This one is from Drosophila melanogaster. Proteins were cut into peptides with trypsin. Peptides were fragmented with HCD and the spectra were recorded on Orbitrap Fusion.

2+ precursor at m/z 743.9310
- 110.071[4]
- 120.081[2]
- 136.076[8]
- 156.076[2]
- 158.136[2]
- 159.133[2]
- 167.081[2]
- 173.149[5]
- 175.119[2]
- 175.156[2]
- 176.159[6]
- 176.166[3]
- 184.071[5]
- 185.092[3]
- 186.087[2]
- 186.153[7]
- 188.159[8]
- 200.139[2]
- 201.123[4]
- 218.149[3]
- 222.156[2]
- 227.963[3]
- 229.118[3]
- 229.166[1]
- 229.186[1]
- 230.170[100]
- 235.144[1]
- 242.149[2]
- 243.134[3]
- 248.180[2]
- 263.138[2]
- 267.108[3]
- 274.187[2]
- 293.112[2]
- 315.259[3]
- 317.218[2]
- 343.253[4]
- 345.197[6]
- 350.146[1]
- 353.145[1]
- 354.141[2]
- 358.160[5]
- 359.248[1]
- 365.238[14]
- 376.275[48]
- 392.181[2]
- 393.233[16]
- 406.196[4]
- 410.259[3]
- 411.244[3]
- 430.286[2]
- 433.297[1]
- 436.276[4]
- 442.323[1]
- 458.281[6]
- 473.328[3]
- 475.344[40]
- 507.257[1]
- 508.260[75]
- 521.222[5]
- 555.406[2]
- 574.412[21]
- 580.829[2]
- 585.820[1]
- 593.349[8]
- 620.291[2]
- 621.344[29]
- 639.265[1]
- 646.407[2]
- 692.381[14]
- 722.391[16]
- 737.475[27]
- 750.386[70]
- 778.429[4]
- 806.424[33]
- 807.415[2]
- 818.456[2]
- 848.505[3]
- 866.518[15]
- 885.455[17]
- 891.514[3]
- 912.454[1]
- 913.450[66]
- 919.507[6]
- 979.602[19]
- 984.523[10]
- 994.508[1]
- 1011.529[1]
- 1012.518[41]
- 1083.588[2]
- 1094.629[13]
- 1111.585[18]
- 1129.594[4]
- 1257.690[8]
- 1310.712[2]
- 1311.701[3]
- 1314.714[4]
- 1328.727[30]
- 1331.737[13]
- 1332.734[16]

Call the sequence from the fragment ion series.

Taking the precursor at m/z 743.9310 with its charge of 2+, we get a neutral mass of 1485.847 Da.

From the C-terminus, the y series, with water plus one proton (19.018) as its origin:
y1 376.275: +357.257 = K(+229.16)
y2 475.344: +99.069 = V
y3 574.412: +99.068 = V
y4 737.475: +163.063 = Y
y5 866.518: +129.043 = E
y6 979.602: +113.084 = L/I
y7 1094.629: +115.027 = D
Mass difference, last y ion to MH+: 392.23 = Y with the terminal +229.16

We read the b series from the N-terminus, starting from a proton (1.007):
b1 393.233: +392.226 = Y with the terminal +229.16
b2 508.260: +115.027 = D
b3 621.344: +113.084 = L/I
b4 750.386: +129.042 = E
b5 913.450: +163.064 = Y
b6 1012.518: +99.068 = V
b7 1111.585: +99.067 = V
Difference between MH+ less water and the last b ion: 357.26 = K(+229.16)

Calculated mass 1485.848 Da; matched peptide [TMT6plex]-YDLEYVVK[TMT6plex]. The masses do not tell L from I, so that choice is not read from the ladders.

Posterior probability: 99%
Peak identities: whole tag (230.170) | b2 (508.260) | b4 (750.386) | b5 (913.450) | y1 (376.275) | b6 (1012.518) | y2 (475.344) | b3 (621.344) | y4 (737.475) | y3 (574.412) | y6 (979.602) | b7 (1111.585) | a5 (885.455) | a4 (722.391) | b1 (393.233) | y5 (866.518) | a1 (365.238) | y7 (1094.629) | a6 (984.523) | Y immonium (136.076) | a3 (593.349) | internal DLE (358.160) | internal DLEY (521.222) | internal DL-CO (201.123) | internal LEY (406.196) | internal DL (229.118) | y5-H2O (848.505) | internal LE (243.134) | internal EYV (392.181) | internal EY (293.112) | a7 (1083.588) | internal YV (263.138) | internal YV-CO (235.144) | b6-H2O (994.508) | y1-NH3 (359.248)